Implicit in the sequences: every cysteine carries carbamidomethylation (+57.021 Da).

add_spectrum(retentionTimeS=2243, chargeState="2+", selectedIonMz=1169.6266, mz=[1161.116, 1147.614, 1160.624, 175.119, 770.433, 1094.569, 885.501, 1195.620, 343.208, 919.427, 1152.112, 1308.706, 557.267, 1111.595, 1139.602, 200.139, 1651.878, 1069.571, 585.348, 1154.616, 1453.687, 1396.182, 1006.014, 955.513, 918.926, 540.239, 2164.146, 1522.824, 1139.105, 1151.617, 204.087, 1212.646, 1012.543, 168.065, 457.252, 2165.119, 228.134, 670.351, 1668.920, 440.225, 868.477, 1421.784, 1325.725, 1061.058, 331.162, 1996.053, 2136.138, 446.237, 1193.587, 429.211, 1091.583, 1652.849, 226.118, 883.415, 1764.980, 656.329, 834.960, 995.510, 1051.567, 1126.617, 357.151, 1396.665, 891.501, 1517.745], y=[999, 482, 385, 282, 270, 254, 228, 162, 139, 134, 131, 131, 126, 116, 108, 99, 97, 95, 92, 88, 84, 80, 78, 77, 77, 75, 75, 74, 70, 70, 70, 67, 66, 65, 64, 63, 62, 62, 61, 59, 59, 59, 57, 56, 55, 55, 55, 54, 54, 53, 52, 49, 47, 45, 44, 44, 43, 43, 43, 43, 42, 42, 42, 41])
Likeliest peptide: SLNNQIETLLTPEGSRKNPAR, high
Chemical formula: C98H168N32O34; Calculated mass: 2337.2401 Da; Matched intensity: 70%; Backbone bonds with an ion: 14 of 20; Order not fixed by the main ion series: S1-L2, T8-L9, P12-E13, G14-R16, P19-A20
Peak assignments:
- y1, 175.119
- y3, 343.208
- y4, 457.252
- y5, 585.348
- y8, 885.501
- y10, 1111.595
- y11, 1212.646
- y12, 1325.725
- y14 2+, 770.433
- y15, 1668.920
- y15 2+, 834.960
- y16 2+, 891.501
- y17 2+, 955.513
- y18 2+, 1012.543
- y19 2+, 1069.571
- b4, 429.211
- b5, 557.267
- b6, 670.351
- b10, 1126.617
- b18, 1996.053
- b20, 2164.146
- y4-NH3, 440.225
- y8-NH3, 868.477
- y10-NH3, 1094.569
- y11-NH3, 1195.620
- y12-NH3, 1308.706
- y13-NH3, 1421.784
- y14-NH3, 1522.824
- y15-NH3, 1651.878
- y16-NH3, 1764.980
- y19-NH3 2+, 1061.058
- b5-NH3, 540.239
- b8-NH3, 883.415
- b9-H2O, 995.510
- a20, 2136.138
- parent-H2O 2+, 1160.624
- parent-NH3 2+, 1161.116
- LN-CO internal, 200.139
- LN internal, 228.134
- NNQ internal, 357.151

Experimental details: This sample is of Homo sapiens origin. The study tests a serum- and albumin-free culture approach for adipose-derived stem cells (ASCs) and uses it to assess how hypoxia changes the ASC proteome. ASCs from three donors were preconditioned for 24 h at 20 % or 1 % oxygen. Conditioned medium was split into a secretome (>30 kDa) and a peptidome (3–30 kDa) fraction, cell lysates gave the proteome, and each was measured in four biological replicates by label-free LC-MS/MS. Sample details: strain: primary adipose-derived stem cells; medium: StemPro E8 serum- and albumin-free medium; time: 24 h preconditioning; method: nanoUPLC C18 reversed phase, Q Exactive Plus, positive mode, label-free. Enzyme used for proteolysis: trypsin. Fragmentation technique: HCD.